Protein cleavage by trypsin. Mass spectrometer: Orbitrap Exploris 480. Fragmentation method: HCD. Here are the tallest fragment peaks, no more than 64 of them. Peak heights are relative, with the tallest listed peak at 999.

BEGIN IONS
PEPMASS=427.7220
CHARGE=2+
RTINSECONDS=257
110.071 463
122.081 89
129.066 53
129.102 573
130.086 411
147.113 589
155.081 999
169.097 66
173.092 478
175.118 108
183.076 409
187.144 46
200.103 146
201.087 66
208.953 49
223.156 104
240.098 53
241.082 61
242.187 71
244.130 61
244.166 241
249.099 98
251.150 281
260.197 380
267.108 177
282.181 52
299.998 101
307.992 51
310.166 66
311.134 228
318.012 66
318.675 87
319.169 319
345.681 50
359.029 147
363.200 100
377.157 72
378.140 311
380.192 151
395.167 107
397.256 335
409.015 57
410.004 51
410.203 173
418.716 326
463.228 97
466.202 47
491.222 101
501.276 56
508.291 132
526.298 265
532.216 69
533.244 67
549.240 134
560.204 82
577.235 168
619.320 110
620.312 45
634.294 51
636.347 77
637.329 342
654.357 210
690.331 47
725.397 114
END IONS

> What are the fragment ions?
  147.113 y(1)
  260.197 y(2)
  397.256 y(3)
  526.298 y(4)
  654.357 y(5)
  725.397 y(6)
  363.200 y(6) 2+
  201.087 b(2)
  129.102 y(1)-H2O
  130.086 y(1)-NH3
  242.187 y(2)-H2O
  508.291 y(4)-H2O
  636.347 y(5)-H2O
  637.329 y(5)-NH3
  318.675 y(5)-H2O 2+
  319.169 y(5)-NH3 2+
  183.076 b(2)-H2O
  311.134 b(3)-H2O
  577.235 b(5)-H2O
  173.092 a(2)
  418.716 prec-H2O 2+
  200.103 internal AQ
  223.156 internal HL-CO
  249.099 internal EH-H2O
  251.150 internal HL
  267.108 internal EH
  377.157 internal QEH-H2O
  380.192 internal EHL
  395.167 internal QEH
  466.202 internal AQEH
  110.071 Imm-H

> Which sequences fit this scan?
EAQEHLK - firm

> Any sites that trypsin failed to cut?
None present.

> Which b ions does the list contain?
b2.

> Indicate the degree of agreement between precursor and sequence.
Compared with the calculated m/z (427.7220), the error amounts to +0.1 ppm.

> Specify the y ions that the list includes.
y1, y2, y3, y4, y5 and y6.